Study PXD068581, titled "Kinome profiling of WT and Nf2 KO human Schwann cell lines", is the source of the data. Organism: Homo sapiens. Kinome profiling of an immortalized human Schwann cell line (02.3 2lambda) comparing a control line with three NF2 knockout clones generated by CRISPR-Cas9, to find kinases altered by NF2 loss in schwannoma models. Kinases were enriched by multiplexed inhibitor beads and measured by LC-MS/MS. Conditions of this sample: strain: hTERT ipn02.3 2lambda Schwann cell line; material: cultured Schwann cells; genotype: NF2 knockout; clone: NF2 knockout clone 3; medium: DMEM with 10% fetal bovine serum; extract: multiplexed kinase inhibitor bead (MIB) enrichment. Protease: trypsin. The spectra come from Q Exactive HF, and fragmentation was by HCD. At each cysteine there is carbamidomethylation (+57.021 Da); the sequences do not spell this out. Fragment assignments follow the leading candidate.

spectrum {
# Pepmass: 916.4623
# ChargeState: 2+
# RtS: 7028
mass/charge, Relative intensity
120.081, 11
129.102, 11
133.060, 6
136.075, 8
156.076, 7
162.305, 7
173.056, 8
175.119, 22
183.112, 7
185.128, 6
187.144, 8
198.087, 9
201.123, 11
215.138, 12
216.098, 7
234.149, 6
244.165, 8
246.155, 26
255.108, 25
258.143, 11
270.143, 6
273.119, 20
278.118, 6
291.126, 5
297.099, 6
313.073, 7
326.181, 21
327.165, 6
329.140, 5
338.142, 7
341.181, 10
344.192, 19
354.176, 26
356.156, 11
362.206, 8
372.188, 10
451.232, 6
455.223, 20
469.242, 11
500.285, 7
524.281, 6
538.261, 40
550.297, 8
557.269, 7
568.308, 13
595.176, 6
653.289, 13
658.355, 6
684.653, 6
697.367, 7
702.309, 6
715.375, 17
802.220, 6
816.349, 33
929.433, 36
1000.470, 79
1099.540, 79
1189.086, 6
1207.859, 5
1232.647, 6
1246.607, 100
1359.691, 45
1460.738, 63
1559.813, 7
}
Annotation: 175.119 is y1 +R, 246.155 is y2 +A, 538.261 is y4 +YE, 653.289 is y5 +D, 816.349 is y6 +Y, 929.433 is y7 +L, 1000.470 is y8 +A, 1099.540 is y9 +V, 1246.607 is y10 +F, 1359.691 is y11 +L, 1460.738 is y12 +T, 1559.813 is y13 +V, 216.098 is b3 +GGT, 273.119 is b4 +G, 372.188 is b5 +V, 198.087 is b3-H2O, 255.108 is b4-H2O, 354.176 is b5-H2O, 455.223 is b6-H2O, 568.308 is b7-H2O, 715.375 is b8-H2O, 344.192 is a5, 183.112 is VT-H2O internal, 185.128 is AL internal, 187.144 is TL-CO internal, 201.123 is VT internal, 215.138 is TL internal, 258.143 is TGV internal, 362.206 is TLF internal, 120.081 is imm(F), 136.075 is imm(Y)
ID: GGTGVTLFVALYDYEAR
Probability correct: 0.99
Calculated mass: 1830.9152 Da; Mass error: -2.8 ppm; Matched intensity: 76%; Observed mass: 1830.910 Da